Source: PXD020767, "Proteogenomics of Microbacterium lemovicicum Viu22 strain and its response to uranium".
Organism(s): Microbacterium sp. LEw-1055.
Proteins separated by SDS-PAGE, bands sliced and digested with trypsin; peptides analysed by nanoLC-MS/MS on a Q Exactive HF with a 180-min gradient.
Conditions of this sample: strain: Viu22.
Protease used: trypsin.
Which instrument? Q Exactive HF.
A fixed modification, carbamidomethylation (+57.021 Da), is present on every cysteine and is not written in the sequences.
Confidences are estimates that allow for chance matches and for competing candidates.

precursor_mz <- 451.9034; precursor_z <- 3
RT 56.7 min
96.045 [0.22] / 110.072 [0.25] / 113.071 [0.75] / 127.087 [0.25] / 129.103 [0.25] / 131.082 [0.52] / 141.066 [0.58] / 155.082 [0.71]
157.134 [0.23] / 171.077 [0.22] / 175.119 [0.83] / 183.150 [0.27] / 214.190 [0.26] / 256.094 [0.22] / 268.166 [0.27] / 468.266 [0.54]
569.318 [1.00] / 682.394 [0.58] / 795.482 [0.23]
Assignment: GTDMGPLITGVHR, probability 90%
Modifications: none
Formula: C57H96N18O18S
Explained intensity: 73%
Backbone bonds with an ion: 5 of 12
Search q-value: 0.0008
Precursor neutral mass: 1352.688 Da
Order not fixed by the main ion series: G1-P6, G10-H12
Annotation: 175.12 y1+, 468.27 y4+, 569.32 y5+, 682.39 y6+, 795.48 y7+, 141.07 b2-H2O+, 256.09 b3-H2O+, 131.08 a2+, 127.09 internal-GP-CO, 155.08 internal-GP, 268.17 internal-GPL, 110.07 immonium H